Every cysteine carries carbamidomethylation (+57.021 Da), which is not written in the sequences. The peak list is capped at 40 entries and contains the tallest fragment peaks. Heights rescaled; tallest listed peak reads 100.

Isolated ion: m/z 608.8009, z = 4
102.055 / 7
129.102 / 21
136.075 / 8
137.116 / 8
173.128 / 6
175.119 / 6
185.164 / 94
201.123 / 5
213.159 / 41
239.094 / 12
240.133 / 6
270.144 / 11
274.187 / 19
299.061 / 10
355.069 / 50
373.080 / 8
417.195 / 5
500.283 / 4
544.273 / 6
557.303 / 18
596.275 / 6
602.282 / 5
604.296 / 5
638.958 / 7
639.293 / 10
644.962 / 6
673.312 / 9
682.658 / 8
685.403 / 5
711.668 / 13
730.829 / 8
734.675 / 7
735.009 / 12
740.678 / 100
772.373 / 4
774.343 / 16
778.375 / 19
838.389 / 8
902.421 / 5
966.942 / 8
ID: VLSSIEQKSN[+0.9840]EEGSEEKGPEVR
Chance of being right: 99%
Not ruled out: none
PTMs: deamidation on N10; Chemical formula: C100H166N28O42; Theoretical neutral mass: 2431.1714 Da; Bond coverage: 15 of 21; Protein match: 14-3-3 protein sigma (SFN, P31947); Residues: 61-82; Taxon: Homo sapiens; Stretches of unproven order: I5-E6, G13-E16, P19-E20
Assigned peaks:
  740.678 y20+++
  185.164 a2
  213.159 b2
  778.375 y21+++
  274.187 y2
  557.303 y5
  774.343 y14++
  711.668 y19+++
  673.312 y12++
  838.389 y15++
  682.658 y18+++
  730.829 y13++
  102.055 imm E
  175.119 y1
  544.273 y10++
  173.128 internal LS-CO
  201.123 internal LS
  685.403 y6
  604.296 precursor-H2O++++
  902.421 y16++
  417.195 internal SSIE
  500.283 y4

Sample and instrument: This one is from Homo sapiens. Proteins were subjected to digestion with trypsin. For these spectra the fragmentation method was HCD.